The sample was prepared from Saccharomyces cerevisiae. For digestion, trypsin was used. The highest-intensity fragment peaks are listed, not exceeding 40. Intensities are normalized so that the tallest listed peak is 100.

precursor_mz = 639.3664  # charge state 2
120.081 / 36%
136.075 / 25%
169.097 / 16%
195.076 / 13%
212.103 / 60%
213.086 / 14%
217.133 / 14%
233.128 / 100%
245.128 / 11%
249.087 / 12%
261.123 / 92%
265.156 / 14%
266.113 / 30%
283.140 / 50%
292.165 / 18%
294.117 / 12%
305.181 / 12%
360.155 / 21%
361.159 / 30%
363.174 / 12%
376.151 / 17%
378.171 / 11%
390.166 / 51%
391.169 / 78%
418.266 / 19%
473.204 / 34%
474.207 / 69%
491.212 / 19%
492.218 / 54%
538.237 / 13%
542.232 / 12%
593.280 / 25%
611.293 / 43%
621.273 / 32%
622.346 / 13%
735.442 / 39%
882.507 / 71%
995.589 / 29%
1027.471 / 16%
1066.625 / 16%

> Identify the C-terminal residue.
Lysine, written K.

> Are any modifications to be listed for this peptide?
None.

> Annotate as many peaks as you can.
- 305.181: y3
- 418.266: y4
- 735.442: y7
- 882.507: y8
- 995.589: y9
- 1066.625: y10
- 212.103: b2
- 283.140: b3
- 195.076: b2-NH3
- 266.113: b3-NH3
- 120.081: imm(F)

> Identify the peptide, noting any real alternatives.
NPAIFGFLLSAK [secure, 99%]